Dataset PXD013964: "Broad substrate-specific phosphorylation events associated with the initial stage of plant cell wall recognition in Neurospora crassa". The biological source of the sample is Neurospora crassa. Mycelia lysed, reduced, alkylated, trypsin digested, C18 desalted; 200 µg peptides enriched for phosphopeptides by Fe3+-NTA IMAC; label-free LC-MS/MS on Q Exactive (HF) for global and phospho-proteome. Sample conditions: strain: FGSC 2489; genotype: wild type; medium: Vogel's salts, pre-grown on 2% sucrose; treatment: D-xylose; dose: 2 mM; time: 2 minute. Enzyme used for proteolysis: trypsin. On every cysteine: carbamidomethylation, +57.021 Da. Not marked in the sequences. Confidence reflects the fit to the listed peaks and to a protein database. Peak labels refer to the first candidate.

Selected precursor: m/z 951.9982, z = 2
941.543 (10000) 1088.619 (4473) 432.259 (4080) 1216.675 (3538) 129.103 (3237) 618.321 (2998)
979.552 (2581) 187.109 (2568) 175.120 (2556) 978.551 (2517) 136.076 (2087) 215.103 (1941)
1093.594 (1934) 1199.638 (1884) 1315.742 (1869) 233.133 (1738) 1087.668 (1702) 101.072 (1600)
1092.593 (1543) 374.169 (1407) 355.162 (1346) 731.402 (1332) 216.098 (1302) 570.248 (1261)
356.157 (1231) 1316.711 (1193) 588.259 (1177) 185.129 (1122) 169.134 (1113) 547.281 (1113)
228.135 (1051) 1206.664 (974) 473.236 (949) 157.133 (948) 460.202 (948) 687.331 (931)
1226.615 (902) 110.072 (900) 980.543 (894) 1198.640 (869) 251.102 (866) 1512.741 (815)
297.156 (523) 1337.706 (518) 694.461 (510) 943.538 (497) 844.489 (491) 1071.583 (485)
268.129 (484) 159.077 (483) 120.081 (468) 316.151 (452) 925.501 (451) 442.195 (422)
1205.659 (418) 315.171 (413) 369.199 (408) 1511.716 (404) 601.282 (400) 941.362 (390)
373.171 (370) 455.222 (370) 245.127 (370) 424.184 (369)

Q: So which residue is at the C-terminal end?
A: Arginine (R)

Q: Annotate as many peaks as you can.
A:
175.120: y1+ +R
432.259: y3+ +KE
547.281: y4+ +D
618.321: y5+ +A
731.402: y6+ +I
844.489: y7+ +I
941.543: y8+ +P
1088.619: y9+ +F
1216.675: y10+ +Q
1315.742: y11+ +V
215.103: b2+ +DV
316.151: b3+ +T
373.171: b4+ +G
460.202: b5+ +S
588.259: b6+ +Q
687.331: b7+ +V
1071.583: y9-NH3+
1198.640: y10-H2O+
1199.638: y10-NH3+
355.162: b4-H2O+
442.195: b5-H2O+
570.248: b6-H2O+
187.109: a2+
157.133: int(IA-CO)
159.077: int(TG)
185.129: int(IA)
216.098: int(SQ)
228.135: int(QV)
245.127: int(FP)
374.169: int(TGSQ)
101.072: Imm-Q
120.081: Imm-F

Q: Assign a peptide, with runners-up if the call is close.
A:
1. DVTGSQVQFPIIADKER, 99%

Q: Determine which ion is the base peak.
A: The peak at m/z 941.543 comes from y8+, that is, the last 8 residues (PIIADKER), charge 1+.

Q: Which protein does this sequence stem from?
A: Mitochondrial peroxiredoxin PRX1 (rhd, Q7S4F4), residues 93 to 109.

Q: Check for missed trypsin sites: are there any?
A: 1; cleavage was missed after K15.